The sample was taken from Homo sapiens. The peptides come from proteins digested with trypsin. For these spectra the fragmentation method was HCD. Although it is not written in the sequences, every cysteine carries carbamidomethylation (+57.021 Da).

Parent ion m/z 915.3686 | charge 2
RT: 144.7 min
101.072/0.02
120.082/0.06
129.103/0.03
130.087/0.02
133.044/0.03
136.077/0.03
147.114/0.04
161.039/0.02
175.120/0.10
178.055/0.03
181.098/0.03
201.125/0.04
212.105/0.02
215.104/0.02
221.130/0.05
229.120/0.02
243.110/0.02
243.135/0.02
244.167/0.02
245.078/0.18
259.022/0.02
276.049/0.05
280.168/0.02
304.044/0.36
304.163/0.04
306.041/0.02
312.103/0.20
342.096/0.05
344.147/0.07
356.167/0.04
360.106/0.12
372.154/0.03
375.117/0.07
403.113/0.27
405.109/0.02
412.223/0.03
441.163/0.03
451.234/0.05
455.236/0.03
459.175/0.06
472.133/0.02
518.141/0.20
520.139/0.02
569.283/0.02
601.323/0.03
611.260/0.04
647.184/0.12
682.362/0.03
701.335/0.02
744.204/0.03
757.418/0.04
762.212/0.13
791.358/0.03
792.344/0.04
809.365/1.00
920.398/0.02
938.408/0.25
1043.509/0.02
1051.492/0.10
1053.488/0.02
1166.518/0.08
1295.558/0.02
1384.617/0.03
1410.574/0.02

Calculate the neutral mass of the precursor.
1828.723 Da, found by subtracting 1.00728 from the m/z and multiplying the difference by 2.

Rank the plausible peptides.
{"CCVDEDLEPTCFER": "99%"}

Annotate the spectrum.
175.120 = y1; 304.163 = y2; 451.234 = y3; 611.260 = y4; 809.365 = y6; 938.408 = y7; 1051.492 = y8; 1166.518 = y9; 1295.558 = y10; 1410.574 = y11; 791.358 = y6-H2O; 792.344 = y6-NH3; 920.398 = y7-H2O; 133.044 = a1; 342.096 = internal DED-H2O; 344.147 = internal VDE; 360.106 = internal DED; 459.175 = internal VDED; 120.082 = F immonium